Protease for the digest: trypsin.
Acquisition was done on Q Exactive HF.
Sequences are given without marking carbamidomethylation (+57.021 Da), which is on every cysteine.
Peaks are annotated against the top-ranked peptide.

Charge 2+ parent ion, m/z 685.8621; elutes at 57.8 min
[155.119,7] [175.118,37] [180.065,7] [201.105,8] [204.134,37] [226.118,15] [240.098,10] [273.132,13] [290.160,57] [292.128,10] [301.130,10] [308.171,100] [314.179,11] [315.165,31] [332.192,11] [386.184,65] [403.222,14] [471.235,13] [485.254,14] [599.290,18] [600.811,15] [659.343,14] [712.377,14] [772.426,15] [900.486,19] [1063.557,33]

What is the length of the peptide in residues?
Number of residues: 12.

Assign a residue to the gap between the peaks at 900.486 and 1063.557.
With a residue mass of 163.063, tyrosine (Y) matches the gap of 163.071.

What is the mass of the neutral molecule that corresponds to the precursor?
1369.710 Da [(m/z − 1.00728) × 2].

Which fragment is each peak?
ion	m/z
b3	308.171
b3-H2O	290.160
y2	204.134
y9	1063.557
y3-NH3	315.165
y8	900.486
b5	599.290
y7	772.426
y10^2+	600.811
y4	403.222
b6	712.377
y6	659.343
internal-HY-CO	273.132
b4	471.235
y3-H2O	314.179
y3	332.192
internal-HY	301.130
internal-YQ	292.128

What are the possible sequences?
{"GLHYQIQQAQGK": "secure"}

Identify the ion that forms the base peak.
Ion: b3. m/z: 308.171. Corresponds to the first 3 residues (GLH), charge 1+.

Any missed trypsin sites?
Missed cleavages: none.